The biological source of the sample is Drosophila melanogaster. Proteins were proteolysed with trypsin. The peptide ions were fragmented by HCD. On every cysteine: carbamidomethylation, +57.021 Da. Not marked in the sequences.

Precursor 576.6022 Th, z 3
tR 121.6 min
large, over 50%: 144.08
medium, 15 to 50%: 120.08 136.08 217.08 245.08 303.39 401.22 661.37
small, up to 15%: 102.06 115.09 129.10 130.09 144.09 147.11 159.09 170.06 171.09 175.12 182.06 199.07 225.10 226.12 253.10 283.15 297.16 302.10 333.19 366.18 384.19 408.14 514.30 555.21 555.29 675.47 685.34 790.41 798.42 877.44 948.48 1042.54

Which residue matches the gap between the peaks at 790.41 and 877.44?
They sit 87.03 apart, and that matches serine (S) (residue mass 87.03).

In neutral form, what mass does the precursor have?
1726.785 Da. Working: subtract the proton mass 1.00728 from the m/z, then multiply by 3.

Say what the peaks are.
immonium E 102.06 | immonium F 120.08 | immonium Y 136.08 | y1 175.12 | a2 217.08 | int. PQ 226.12 | b2 245.08 | int. PQA 297.16 | y3-NH3 384.19 | y3 401.22 | b3 408.14 | y4 514.30 | b4 555.21 | y5 661.37 | y6 790.41 | y7 877.44 | y8 948.48

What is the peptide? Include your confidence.
DEYFPQASEFLPER (99%)

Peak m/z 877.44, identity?
m/z 877.44: y7, the last 7 residues (SEFLPER), charge 1+.